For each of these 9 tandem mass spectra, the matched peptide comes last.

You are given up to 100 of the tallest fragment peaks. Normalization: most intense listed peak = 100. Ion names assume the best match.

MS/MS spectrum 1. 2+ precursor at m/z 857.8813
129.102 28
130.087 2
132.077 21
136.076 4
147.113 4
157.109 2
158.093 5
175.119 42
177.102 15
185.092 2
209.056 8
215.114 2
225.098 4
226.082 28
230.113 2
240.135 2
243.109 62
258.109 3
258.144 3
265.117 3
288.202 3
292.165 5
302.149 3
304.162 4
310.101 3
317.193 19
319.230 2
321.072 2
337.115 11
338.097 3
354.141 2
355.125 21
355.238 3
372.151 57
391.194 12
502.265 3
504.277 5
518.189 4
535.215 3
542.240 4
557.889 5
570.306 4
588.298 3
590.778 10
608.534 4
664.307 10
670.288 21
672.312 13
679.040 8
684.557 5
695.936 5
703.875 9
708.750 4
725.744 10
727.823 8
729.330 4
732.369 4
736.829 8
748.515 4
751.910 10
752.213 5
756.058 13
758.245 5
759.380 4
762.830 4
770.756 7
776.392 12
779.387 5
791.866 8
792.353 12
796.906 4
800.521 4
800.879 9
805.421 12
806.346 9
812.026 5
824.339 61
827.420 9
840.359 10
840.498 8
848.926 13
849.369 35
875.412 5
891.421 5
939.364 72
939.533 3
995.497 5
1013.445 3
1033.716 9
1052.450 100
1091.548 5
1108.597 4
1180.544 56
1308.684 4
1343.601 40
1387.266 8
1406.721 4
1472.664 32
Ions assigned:
y1 +R 175.119
y2 +E 304.162
y3 +S 391.194
y4 +L 504.277
y5 +C(cam) 664.307
y6 +C(cam) 824.339
y7 +D 939.364
y8 +L 1052.450
y9 +K 1180.544
y9 2+ 590.778
y10 +Y 1343.601
y10 2+ 672.312
y11 +E 1472.664
y11 2+ 736.829
b2 +NQ 243.109
b3 +E 372.151
b4 +Y 535.215
b6 +KL 776.392
b7 +D 891.421
y1-H2O 157.109
y1-NH3 158.093
y11-H2O 2+ 727.823
b2-H2O 225.098
b2-NH3 226.082
b3-H2O 354.141
b3-NH3 355.125
b4-NH3 518.189
a2 215.114
precursor-NH3 2+ 849.369
QE-CO internal 230.113
QE internal 258.109
YK internal 292.165
immonium Y 136.076
Matches:
1) NQEYKLDC(cam)C(cam)LSER: 99%
Formula: C69H111N21O26S2 | Calculated monoisotopic mass: 1713.7451 Da | Mass error: +1.7 ppm | Matched intensity: 63% | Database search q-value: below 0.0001 | From protein: WD repeat domain-containing protein 83 (WDR83, Q9BRX9) | Residues whose order the peaks leave open: N1-Q2

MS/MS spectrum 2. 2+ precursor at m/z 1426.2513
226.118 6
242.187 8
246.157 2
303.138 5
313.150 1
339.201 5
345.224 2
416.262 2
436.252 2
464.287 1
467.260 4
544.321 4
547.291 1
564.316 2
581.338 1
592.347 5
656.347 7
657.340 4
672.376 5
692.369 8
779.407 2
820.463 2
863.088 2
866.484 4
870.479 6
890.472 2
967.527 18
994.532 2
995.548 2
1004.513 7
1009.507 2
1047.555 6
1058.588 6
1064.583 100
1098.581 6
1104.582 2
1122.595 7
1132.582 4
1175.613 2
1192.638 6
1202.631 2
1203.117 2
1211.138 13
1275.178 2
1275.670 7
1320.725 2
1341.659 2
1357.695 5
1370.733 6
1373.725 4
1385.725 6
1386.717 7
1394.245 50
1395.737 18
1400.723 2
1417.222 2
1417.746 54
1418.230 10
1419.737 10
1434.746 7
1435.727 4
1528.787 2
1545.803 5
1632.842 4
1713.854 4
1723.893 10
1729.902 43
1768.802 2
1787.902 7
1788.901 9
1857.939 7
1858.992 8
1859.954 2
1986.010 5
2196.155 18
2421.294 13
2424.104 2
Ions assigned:
y2 +AR 246.157
y3 +V 345.224
y4 +A 416.262
y5 +Q 544.321
y6 +Q 672.376
y8 +PT 870.479
y9 +P 967.527
y10 +P 1064.583
y11 +Q 1192.638
y12 +Q 1320.725
y13 +P 1417.746
y14 +Q 1545.803
y15 +S 1632.842
y16 +P 1729.902
y17 +Q 1857.939
y18 +Q 1986.010
y20 +PL 2196.155
y20 2+ 1098.581
y22 +PQ 2421.294
y22 2+ 1211.138
y23 2+ +K 1275.178
b2 +(ac)-M(ox)L 303.138
b5 +KPQ 656.347
b7 +PL 866.484
b8 +Q 994.532
b9 +Q 1122.595
b12 +PSQ 1434.746
b15 +PQQ 1787.902
y10-NH3 1047.555
y11-NH3 1175.613
y13-NH3 1400.723
y14-NH3 1528.787
b4-CH4SO 464.287
b5-CH4SO 592.347
b9-H2O 1104.582
b10-NH3 1202.631
b12-CH4SO 1370.733
precursor-CH4SO 2+ 1394.245
precursor-H2O 2+ 1417.222
PQ internal 226.118
LK internal 242.187
QPS internal 313.150
QPL internal 339.201
PQPL internal 436.252
QPLQ internal 467.260
PQPLQ internal 564.316
PQPLQQ internal 692.369
b15 M+1 1788.901
Matches:
1) (ac)-M(ox)LKPQPLQQPSQPQQPPPTQQAVAR: 99%
Formula: C124H203N37O38S | Calculated monoisotopic mass: 2850.4810 Da | Mass error: +2.5 ppm | Matched intensity: 78% | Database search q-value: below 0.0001 | From protein: Ataxin-2-like protein (ATXN2L, Q8WWM7) | Residues whose order the peaks leave open: M1-L2, P4-Q5, P6-L7, P18-T19, A24-R25

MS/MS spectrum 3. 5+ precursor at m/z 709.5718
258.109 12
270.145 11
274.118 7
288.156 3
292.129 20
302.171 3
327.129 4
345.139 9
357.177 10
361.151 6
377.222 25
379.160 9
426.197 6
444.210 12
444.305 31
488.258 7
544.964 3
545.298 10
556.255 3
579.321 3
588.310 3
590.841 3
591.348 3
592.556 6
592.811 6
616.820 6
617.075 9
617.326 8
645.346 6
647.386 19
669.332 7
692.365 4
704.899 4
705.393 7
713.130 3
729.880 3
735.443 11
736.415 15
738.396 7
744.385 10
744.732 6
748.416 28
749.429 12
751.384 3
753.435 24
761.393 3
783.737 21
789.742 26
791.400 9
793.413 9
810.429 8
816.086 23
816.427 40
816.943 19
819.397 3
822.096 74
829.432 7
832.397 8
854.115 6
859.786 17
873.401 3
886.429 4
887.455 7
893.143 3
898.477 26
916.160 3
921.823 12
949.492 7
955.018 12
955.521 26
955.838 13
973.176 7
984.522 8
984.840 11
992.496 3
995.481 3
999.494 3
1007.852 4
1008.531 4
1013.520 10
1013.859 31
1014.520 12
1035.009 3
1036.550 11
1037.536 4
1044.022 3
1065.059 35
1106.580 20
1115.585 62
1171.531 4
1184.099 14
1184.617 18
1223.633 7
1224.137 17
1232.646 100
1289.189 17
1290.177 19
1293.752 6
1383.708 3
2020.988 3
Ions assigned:
y3 +LRR 444.305
y6 +PPD 753.435
y6 2+ 377.222
y10 2+ 590.841
y11 +I 1293.752
y11 2+ 647.386
y12 2+ +D 704.899
y13 2+ +S 748.416
y14 2+ +H 816.943
y14 3+ 544.964
y15 2+ +Y 898.477
y16 2+ +I 955.018
y17 2+ +Y 1036.550
y18 2+ +G 1065.059
y19 2+ +T 1115.585
y20 3+ +H 789.742
y21 2+ +P 1232.646
y21 3+ 822.096
y22 2+ +L 1289.189
y22 3+ 859.786
y24 3+ +SV 921.823
y26 3+ +ST 984.522
y27 3+ +S 1013.520
b3 +TLS 302.171
y6-NH3 736.415
y19-H2O 2+ 1106.580
y21-H2O 2+ 1223.633
y21-NH3 2+ 1224.137
TSV-H2O internal 270.145
SGF-H2O internal 274.118
TSV internal 288.156
SGF internal 292.129
SGFS internal 379.160
PHTGY internal 556.255
PPDLR internal 579.321
PHTGYI internal 669.332
y10 2+ M+1 591.348
y16 2+ M+1 955.521
y27 3+ M+1 1013.859
Matches:
1) TLSGFSSTSVLPHTGYIYHSDIVQSLPPDLRR: 99%
Formula: C159H247N43O49 | Calculated monoisotopic mass: 3542.8158 Da | Mass error: +1.9 ppm | Matched intensity: 61% | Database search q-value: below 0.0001 | From protein: U4/U6 small nuclear ribonucleoprotein Prp31 (PRPF31, Q8WWY3) | Residues whose order the peaks leave open: T1-S3, G4-F5, S7-T8, S9-V10, V23-L26, P27-D29, L30-R32

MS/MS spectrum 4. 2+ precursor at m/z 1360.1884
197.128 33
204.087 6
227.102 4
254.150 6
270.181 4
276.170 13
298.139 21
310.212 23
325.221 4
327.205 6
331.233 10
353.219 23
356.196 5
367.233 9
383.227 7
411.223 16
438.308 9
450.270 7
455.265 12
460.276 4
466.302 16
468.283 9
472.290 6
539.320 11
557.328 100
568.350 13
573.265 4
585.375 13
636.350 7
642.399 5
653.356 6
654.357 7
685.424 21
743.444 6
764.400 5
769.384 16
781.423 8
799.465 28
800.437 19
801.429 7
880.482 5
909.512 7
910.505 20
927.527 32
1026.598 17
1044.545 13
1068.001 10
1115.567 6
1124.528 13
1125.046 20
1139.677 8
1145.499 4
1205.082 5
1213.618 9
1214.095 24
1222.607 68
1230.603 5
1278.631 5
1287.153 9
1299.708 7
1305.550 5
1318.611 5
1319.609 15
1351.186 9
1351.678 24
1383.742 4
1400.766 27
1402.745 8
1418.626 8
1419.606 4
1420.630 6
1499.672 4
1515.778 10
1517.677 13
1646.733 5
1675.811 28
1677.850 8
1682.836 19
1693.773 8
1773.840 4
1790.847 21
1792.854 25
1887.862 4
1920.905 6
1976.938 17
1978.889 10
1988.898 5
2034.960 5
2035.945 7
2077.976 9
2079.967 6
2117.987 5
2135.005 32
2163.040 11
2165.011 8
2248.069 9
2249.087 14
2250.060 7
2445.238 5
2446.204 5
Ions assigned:
y3 +AIK 331.233
y4 +E 460.276
y5 +P 557.328
y6 +K 685.424
y7 +N 799.465
y8 +Q 927.527
y9 +V 1026.598
y10 +L 1139.677
y11 +C(cam) 1299.708
y12 +T 1400.766
y13 +D 1515.778
y14 +C(cam) 1675.811
y15 +D 1790.847
y16 +W 1976.938
y17 +T 2077.976
y18 +G 2135.005
y18 2+ 1068.001
y19 +I 2248.069
y19 2+ 1124.528
y21 2+ +PV 1222.607
b2 +FK 276.170
b4 +PV 472.290
b5 +I 585.375
b6 +G 642.399
b7 +T 743.444
b9 +WD 1044.545
b11 +C(cam)D 1319.609
b14 +TC(cam)L 1693.773
b15 +V 1792.854
b16 +Q 1920.905
b17 +N 2034.960
b18 +K 2163.040
b21 2+ +PEA 1230.603
b22 2+ +I 1287.153
y5-H2O 539.320
y8-H2O 909.512
y8-NH3 910.505
y12-NH3 1383.742
y15-NH3 1773.840
y18-NH3 2117.987
y21-H2O 2+ 1213.618
y21-NH3 2+ 1214.095
b3-NH3 356.196
b4-NH3 455.265
b5-NH3 568.350
b22-NH3 2+ 1278.631
precursor-H2O 2+ 1351.186
precursor-NH3 2+ 1351.678
PV internal 197.128
PE internal 227.102
VIG internal 270.181
PEA internal 298.139
PVI internal 310.212
KPV internal 325.221
PVIG internal 367.233
PEAI internal 411.223
KPVI internal 438.308
PVIGT internal 468.283
PVIGTW internal 654.357
y19 M+1 2249.087
Matches:
1) FKPVIGTWDC(cam)DTC(cam)LVQNKPEAIK: 98%
Formula: C121H191N31O36S2 | Calculated monoisotopic mass: 2718.3509 Da | Mass error: +4.2 ppm | Matched intensity: 74% | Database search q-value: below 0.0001 | From protein: Nuclear pore complex protein Nup153 (NUP153, P49790) | Residues whose order the peaks leave open: F1-K2, P3-V4

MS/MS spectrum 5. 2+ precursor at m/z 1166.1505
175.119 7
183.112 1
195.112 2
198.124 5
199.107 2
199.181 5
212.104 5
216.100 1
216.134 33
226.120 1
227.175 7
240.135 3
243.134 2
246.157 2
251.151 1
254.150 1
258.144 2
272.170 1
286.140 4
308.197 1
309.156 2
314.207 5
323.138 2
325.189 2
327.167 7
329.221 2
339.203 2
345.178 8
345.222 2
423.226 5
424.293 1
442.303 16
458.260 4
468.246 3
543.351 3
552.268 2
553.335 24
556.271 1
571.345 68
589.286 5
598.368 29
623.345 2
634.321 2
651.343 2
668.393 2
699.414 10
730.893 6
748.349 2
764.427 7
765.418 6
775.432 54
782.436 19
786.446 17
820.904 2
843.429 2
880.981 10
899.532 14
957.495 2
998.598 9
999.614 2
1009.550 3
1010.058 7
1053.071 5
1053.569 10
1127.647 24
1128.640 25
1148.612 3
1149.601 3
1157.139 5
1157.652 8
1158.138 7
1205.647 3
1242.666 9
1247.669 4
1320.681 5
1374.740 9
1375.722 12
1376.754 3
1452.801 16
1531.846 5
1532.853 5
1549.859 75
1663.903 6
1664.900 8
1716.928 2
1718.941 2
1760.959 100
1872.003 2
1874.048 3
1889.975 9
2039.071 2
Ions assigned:
y1 +R 175.119
y2 +A 246.157
y3 +V 345.222
y6 +PGV 598.368
y7 +T 699.414
y8 +S 786.446
y9 +I 899.532
y10 +V 998.598
y11 +E 1127.647
y12 +D 1242.666
y14 +PI 1452.801
y15 +P 1549.859
y15 2+ 775.432
y16 +N 1663.903
y17 +P 1760.959
y17 2+ 880.981
y18 +E 1889.975
y19 2+ +K 1009.550
y20 2+ +S 1053.071
b2 +LL 227.175
b3 +S 314.207
b4 +K 442.303
b5 +E 571.345
b6 +P 668.393
b7 +N 782.436
y15-H2O 1531.846
y15-NH3 1532.853
y18-H2O 1872.003
b4-H2O 424.293
b5-H2O 553.335
b7-H2O 764.427
b7-NH3 765.418
b16-NH3 1716.928
a2 199.181
a5 543.351
precursor-H2O 2+ 1157.139
precursor-NH3 2+ 1157.652
PP internal 195.112
SK-H2O internal 198.124
TP internal 199.107
PN internal 212.104
SK internal 216.134
KE-H2O internal 240.135
PGV internal 254.150
KE internal 258.144
STP internal 286.140
PPI internal 308.197
PNP internal 309.156
SKE-H2O internal 327.167
LSK internal 329.221
SKE internal 345.178
PPID internal 423.226
LSKE internal 458.260
PPIDE internal 552.268
PNPPID internal 634.321
y20 2+ M+1 1053.569
y16 M+1 1664.900
Matches:
1) LLSKEPNPPIDEVISTPGVVAR: 99%
Formula: C104H175N27O33 | Calculated monoisotopic mass: 2330.2846 Da | Mass error: +0.8 ppm | Matched intensity: 84% | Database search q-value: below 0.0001 | From protein: Importin subunit alpha-5 (KPNA1, P52294) | Residues whose order the peaks leave open: P9-I10, P17-V19

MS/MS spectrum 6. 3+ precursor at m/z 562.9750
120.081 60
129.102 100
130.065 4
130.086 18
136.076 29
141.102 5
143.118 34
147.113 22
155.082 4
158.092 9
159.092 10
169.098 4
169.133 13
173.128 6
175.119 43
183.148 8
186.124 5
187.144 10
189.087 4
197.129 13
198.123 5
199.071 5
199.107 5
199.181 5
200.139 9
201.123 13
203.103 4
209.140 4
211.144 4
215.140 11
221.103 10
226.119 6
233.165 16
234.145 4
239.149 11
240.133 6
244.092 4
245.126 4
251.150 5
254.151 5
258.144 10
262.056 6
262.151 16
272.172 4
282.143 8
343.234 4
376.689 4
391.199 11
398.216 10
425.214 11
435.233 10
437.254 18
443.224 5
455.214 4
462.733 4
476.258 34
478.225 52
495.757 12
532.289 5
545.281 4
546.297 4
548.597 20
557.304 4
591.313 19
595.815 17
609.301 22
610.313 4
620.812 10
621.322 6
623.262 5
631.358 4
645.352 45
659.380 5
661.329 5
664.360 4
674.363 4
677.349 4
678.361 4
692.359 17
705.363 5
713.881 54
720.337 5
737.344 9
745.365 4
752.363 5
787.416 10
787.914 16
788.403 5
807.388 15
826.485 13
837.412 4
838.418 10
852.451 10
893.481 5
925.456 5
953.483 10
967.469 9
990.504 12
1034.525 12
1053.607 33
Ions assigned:
y1 +R 175.119
y3 +VY 437.254
y5 +GD 609.301
y6 +Q 737.344
y7 +T 838.418
y9 +PV 1034.525
y10 2+ +R 595.815
y11 2+ +V 645.352
y12 2+ +H 713.881
y12 3+ 476.258
y13 2+ +F 787.416
b3 +LFH 398.216
y1-NH3 158.092
y6-NH3 720.337
y12-NH3 2+ 705.363
a2 233.165
precursor-NH3 3+ 557.304
immonium F 120.081
immonium Y 136.076
y13 2+ M+1 787.914
Matches:
1) LFHVRPVTQGDVYR: 99%
Formula: C77H119N23O20 | Calculated monoisotopic mass: 1685.9002 Da | Mass error: +1.8 ppm | Matched intensity: 35% | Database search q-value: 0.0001 | From protein: Rho-associated protein kinase 1 (ROCK1, Q13464) | Residues whose order the peaks leave open: P6-V7, G10-D11, V12-Y13

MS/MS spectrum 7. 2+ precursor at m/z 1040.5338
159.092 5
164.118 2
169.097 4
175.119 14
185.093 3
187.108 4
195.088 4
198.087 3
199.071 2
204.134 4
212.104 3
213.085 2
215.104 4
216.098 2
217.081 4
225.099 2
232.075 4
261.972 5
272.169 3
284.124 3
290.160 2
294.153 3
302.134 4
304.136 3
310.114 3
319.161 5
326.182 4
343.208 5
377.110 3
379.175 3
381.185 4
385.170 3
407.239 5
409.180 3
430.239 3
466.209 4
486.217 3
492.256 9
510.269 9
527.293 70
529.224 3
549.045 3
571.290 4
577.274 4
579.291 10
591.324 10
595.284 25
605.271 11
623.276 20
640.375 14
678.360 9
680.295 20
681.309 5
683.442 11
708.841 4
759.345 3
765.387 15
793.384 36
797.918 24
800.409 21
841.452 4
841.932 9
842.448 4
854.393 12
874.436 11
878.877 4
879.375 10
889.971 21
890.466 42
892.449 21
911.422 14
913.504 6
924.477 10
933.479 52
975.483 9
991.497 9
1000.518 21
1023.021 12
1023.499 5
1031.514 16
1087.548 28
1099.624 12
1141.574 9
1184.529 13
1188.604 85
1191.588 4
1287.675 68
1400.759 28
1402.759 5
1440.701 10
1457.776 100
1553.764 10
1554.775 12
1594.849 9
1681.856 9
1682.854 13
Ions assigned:
y1 +R 175.119
y3 +PA 343.208
y4 +S 430.239
y5 +P 527.293
y6 +I 640.375
y7 +C(cam) 800.409
y8 +L 913.504
y9 +S 1000.518
y10 +S 1087.548
y11 +T 1188.604
y12 +V 1287.675
y13 +L 1400.759
y14 +G 1457.776
y15 +H 1594.849
y15 2+ 797.918
y16 +S 1681.856
y16 2+ 841.452
y17 2+ +P 889.971
y18 2+ +S 933.479
b2 +VD 215.104
b3 +S 302.134
b5 +PS 486.217
b6 +H 623.276
b7 +G 680.295
b8 +L 793.384
b9 +V 892.449
b14 1440.701
b15 +I 1553.764
y3-NH3 326.182
y5-NH3 510.269
y18-H2O 2+ 924.477
b3-H2O 284.124
b6-H2O 605.271
b9-H2O 874.436
b10-H2O 975.483
a2 187.108
a6 595.284
a8 765.387
precursor-H2O 2+ 1031.514
PA internal 169.097
SP internal 185.093
HG internal 195.088
SH internal 225.099
PSHG internal 379.175
HGLV internal 407.239
SPSH internal 409.180
PSHGL internal 492.256
PSHGLV internal 591.324
y17 2+ M+1 890.466
b15 M+1 1554.775
y16 M+1 1682.854
Matches:
1) VDSPSHGLVTSSLC(cam)IPSPAR: 99%
Formula: C88H146N26O30S | Calculated monoisotopic mass: 2079.0419 Da | Mass error: +5.4 ppm | Matched intensity: 79% | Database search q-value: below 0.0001 | From protein: Death domain-associated protein 6 (DAXX, Q9UER7) | Residues whose order the peaks leave open: V1-D2, P18-A19

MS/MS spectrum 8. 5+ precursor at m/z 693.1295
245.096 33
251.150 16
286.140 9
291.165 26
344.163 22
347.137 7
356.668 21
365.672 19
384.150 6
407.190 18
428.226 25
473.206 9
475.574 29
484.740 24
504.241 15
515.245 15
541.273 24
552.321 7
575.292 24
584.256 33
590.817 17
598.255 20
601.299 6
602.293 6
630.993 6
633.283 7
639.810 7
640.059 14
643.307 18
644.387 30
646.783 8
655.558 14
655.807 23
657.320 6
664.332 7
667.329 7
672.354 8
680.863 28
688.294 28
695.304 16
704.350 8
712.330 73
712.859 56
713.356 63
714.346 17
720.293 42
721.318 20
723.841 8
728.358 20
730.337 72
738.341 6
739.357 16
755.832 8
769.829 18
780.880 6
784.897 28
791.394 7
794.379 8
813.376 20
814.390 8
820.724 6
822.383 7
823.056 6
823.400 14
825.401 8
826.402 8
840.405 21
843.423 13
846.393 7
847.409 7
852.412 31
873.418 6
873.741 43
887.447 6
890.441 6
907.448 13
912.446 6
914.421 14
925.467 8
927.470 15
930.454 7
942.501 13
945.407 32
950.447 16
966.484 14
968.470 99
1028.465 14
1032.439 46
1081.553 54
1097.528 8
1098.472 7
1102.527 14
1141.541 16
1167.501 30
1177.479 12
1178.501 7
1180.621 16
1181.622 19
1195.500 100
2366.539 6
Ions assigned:
y3 +SGK 291.165
y4 +H 428.226
y5 +F 575.292
y7 +QH 840.405
y9 +GA 968.470
y9 2+ 484.740
y10 +L 1081.553
y10 2+ 541.273
y11 +V 1180.621
y11 2+ 590.817
y12 2+ +M(ox) 664.332
y13 2+ +P 712.859
y13 3+ 475.574
y14 2+ +Y 794.379
y21 3+ 822.383
y23 3+ +PG 873.741
b3 +LGD 286.140
b5 +TQ 515.245
b6 +Q 643.307
b7 +S 730.337
b8 +I 843.423
y9-H2O 950.447
y13-CH4SO 2+ 680.863
y13-NH3 2+ 704.350
y19-H2O 2+ 1102.527
b7-H2O 712.330
b8-H2O 825.401
b8-NH3 826.402
PM(ox)V internal 344.163
y13 2+ M+1 713.356
y11 M+1 1181.622
Matches:
1) LGDTQQSIPGNEERFDSYPM(ox)VLGAQHFHSGK: 99%
Formula: C150H225N43O50S | Calculated monoisotopic mass: 3460.6106 Da | Mass error: +0.1 ppm | Matched intensity: 45% | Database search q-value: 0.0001 | From protein: E3 ubiquitin-protein ligase TRIM21 (TRIM21, P19474) | Residues whose order the peaks leave open: L1-D3, T4-Q5, P9-G10, N11-S17, G23-A24, Q25-H26, S29-K31

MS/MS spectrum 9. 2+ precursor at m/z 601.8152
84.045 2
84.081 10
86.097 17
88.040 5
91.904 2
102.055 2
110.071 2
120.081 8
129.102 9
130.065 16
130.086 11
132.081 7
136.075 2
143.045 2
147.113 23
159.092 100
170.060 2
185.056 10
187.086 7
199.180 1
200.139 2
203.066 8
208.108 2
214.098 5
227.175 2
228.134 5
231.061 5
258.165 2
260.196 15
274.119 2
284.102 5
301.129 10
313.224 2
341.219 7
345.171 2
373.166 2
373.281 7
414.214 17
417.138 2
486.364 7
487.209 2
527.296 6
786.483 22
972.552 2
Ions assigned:
y1 +K 147.113
y2 +L 260.196
y3 +L 373.281
y4 +L 486.364
y6 +WN 786.483
b2 +DD 231.061
b3 +W 417.138
y1-H2O 129.102
y1-NH3 130.086
a1 88.040
a2 203.066
LL-CO internal 199.180
NL-CO internal 200.139
LL internal 227.175
NL internal 228.134
WN internal 301.129
NLL internal 341.219
WW-CO internal 345.171
WW internal 373.166
WNL internal 414.214
WWN internal 487.209
WNLL internal 527.296
immonium K-NH3 84.081
immonium L/I 86.097
immonium W 159.092
Matches:
1) DDWWNLLLK: 99%
Formula: C58H83N13O15 | Calculated monoisotopic mass: 1201.6132 Da | Mass error: +2.2 ppm | Matched intensity: 79% | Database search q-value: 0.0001 | From protein: General transcription factor 3C polypeptide 3 (GTF3C3, Q9Y5Q9) | Residues whose order the peaks leave open: W4-N5

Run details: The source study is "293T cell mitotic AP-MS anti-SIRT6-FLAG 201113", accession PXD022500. The specimen is from Homo sapiens. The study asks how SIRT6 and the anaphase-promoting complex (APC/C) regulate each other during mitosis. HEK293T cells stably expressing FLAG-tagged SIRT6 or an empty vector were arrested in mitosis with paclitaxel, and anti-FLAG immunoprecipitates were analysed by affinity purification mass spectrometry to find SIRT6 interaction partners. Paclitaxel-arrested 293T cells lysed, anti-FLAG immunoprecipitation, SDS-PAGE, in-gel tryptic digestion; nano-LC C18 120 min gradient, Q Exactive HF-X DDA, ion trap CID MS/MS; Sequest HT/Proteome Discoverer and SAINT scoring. Sample details: strain: HEK293T; material: cells; treatment: paclitaxel (mitotic arrest); time: mitosis; medium: DMEM with 10% fetal bovine serum; extract: anti-FLAG immunoprecipitation, in-gel digest. The peptides come from proteins digested with trypsin. The peptide ions were fragmented by HCD.